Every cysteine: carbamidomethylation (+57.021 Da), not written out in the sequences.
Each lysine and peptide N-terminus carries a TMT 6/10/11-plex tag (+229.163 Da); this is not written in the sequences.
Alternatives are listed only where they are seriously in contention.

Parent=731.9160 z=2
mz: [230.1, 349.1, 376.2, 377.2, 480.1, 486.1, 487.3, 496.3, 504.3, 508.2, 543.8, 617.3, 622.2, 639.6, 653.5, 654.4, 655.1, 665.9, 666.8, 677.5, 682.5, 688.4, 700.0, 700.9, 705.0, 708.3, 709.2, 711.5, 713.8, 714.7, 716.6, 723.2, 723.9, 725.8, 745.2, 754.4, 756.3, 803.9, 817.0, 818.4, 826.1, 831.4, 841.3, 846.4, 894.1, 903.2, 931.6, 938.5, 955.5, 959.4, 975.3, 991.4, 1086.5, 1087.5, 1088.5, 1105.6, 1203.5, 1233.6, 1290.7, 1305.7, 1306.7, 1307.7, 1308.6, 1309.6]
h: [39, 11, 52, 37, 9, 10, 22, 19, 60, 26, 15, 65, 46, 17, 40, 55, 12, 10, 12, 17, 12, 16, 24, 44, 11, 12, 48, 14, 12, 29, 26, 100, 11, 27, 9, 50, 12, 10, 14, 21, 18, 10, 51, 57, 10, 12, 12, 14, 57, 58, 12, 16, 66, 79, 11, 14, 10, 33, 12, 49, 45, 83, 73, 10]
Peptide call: FMNSHLQK
How sure: firm, 99%
Modified residues: only the fixed ones
Molecular formula: C60[13C]8H109N15[15N]2O16S
Theoretical neutral mass: 1461.8168 Da
Error: +0.4 ppm
Cleavages seen: 7 of 7
From protein: Probable ATP-dependent RNA helicase DDX6 (DDX6, P26196)
Precursor neutral mass: 1461.817 Da
Peak identities:
349.1	a1
376.2	y1
480.1	a2 or b6^2+
487.3	y2-17
504.3	y2
508.2	b2
543.8	y7^2+
617.3	y3
622.2	b3
709.2	b4
723.2	precursor-18^2+
754.4	y4
818.4	a5
841.3	y5
846.4	b5
955.5	y6
959.4	b6
1086.5	y7
1087.5	b7
1088.5	b7 13C

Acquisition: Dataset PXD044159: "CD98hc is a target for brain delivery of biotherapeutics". The biological source of the sample is Homo sapiens. Peptides were produced with trypsin as the protease. How were the spectra acquired? On Orbitrap Fusion, using CID. Expect fragment mass errors of up to 0.5 m/z.